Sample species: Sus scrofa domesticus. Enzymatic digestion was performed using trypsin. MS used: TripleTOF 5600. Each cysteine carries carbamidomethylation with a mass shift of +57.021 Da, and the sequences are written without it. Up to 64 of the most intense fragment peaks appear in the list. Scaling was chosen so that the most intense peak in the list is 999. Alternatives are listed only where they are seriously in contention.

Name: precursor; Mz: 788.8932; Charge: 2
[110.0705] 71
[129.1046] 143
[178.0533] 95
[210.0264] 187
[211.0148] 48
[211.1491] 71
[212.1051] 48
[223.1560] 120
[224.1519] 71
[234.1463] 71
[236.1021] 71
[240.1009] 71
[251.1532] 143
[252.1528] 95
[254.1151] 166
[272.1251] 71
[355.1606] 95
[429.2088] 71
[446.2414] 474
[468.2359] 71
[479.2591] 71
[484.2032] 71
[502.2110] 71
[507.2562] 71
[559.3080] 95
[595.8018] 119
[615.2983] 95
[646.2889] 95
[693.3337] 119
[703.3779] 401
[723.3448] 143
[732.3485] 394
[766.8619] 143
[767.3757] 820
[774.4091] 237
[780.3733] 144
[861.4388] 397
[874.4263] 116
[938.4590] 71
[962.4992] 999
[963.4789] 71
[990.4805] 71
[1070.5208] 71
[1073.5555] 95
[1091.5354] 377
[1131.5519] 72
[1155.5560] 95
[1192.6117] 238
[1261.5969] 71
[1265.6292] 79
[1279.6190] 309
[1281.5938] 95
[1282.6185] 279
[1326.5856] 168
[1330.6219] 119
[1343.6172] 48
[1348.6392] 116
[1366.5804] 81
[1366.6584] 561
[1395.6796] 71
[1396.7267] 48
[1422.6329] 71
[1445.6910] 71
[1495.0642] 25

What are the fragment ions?
446.24 = y4+; 703.38 = y7+ +GSL; 774.41 = y8+ +A; 861.44 = y9+ +S; 962.50 = y10+ +T; 1091.54 = y11+ +E; 1279.62 = y13+ +ST; 1366.66 = y14+ +S; 732.35 = y15++ +P; 615.30 = b6+; 874.43 = b9+ +TSA; 1131.55 = b12+ +GSL; 429.21 = y4-NH3+; 1261.60 = y13-H2O+; 1348.64 = y14-H2O+; 1445.69 = y15-H2O+; 723.34 = y15-H2O++; 780.37 = precursor-NH3++; 254.12 = internal PSS-H2O; 272.13 = internal PSS

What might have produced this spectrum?
LPSSTETSAGSLPSSR, firm, 99%

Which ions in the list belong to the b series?
b6, b9 and b12.

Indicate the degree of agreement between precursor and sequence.
The calculated m/z comes out at 788.8943, for an error of -1.4 ppm.